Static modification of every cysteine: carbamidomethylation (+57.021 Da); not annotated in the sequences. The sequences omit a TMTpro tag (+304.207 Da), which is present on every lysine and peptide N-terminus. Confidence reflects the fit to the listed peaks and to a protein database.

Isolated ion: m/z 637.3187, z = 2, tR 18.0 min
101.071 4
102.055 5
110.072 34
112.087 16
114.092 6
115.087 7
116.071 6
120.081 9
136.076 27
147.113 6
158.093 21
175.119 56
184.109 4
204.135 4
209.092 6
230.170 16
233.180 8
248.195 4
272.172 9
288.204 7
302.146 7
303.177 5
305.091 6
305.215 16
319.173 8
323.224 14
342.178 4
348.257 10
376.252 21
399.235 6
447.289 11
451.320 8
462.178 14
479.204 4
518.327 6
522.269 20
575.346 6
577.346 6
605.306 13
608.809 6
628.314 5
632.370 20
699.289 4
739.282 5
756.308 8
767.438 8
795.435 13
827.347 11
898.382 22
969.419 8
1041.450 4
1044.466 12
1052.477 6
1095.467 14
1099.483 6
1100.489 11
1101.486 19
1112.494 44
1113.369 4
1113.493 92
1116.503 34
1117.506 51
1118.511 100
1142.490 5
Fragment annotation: y1 (175.119), immonium Y (136.076), y9 (898.382), b1 (376.252), y1-NH3 (158.093), b5 (632.370), immonium R-NH3 (112.087), whole tag (305.215), y4-NH3 (462.178), b6 (795.435), b2 (447.289), y8 (827.347), a1 (348.257), y3 (319.173), y7 (756.308), a6 (767.438), y3-NH3 (302.146), b4 (575.346), b3 (518.327), int CGS (305.091), prec-H2O++ (628.314), y7-NH3 (739.282), y6 (699.289), y4 (479.204)
Peptide call: AAAGGYCGSR, probability 99%
Protein: Neutral amino acid transporter B(0) (SLC1A5, Q15758)
Measured neutral mass: 1272.623 Da
Peptide ends: one end was not made by the enzyme
Order not shown by the fragments: G8-S9

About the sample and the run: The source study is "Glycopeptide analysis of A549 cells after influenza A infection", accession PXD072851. The sample: organism: Homo sapiens; influenza A virus; strain: A549; material: cells; fraction: F14. Digestion was done with trypsin. These are HCD spectra.